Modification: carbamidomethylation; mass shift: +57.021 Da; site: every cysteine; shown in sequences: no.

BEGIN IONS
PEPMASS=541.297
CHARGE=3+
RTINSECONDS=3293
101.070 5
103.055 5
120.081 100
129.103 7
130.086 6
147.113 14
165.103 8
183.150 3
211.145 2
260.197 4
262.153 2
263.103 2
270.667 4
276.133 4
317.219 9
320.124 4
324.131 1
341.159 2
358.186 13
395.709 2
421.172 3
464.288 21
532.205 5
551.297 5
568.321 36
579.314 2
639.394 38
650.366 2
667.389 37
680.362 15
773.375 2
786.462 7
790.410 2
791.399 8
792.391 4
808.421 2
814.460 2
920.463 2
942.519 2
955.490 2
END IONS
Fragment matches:
y1 +K 147.11
y2 +L 260.20
y3 +G 317.22
y4 +F 464.29
y5 +D 579.31
y6 +T 680.36
y7 +Q 808.42
y8 +F 955.49
b3 +NSR 358.19
b5 +PL 568.32
b6 +V 667.39
b7 +F 814.46
b8 +Q 942.52
y1-H2O 129.10
y1-NH3 130.09
y7-H2O 790.41
y7-NH3 791.40
y7-H2O 2+ 395.71
b3-NH3 341.16
b5-NH3 551.30
b6-NH3 650.37
a6 639.39
a7 786.46
int(PL-CO) 183.15
int(PL) 211.15
int(DF) 263.10
int(FQ) 276.13
int(DFG) 320.12
int(TDFG) 421.17
Imm-Q 101.07
Imm-F 120.08
Top candidate: NSRPLVFQTDFGLK
Posterior probability: 99%
Chemical formula: C74H116N20O21
Calculated mass: 1620.8624 Da
Bonds covered: 10 of 13
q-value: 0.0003
Protein match: DNA-directed RNA polymerase subunit delta (HMPREF9195_01507, A0AA87NLR2)
Location: 30-43
Residues the ladder does not order: N1-R3, P4-L5

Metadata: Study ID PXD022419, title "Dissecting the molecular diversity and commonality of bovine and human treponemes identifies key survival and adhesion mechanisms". Recorded for this sample: material: cell pellet. Proteolysis: trypsin. Tandem mass spectra were obtained on Q Exactive.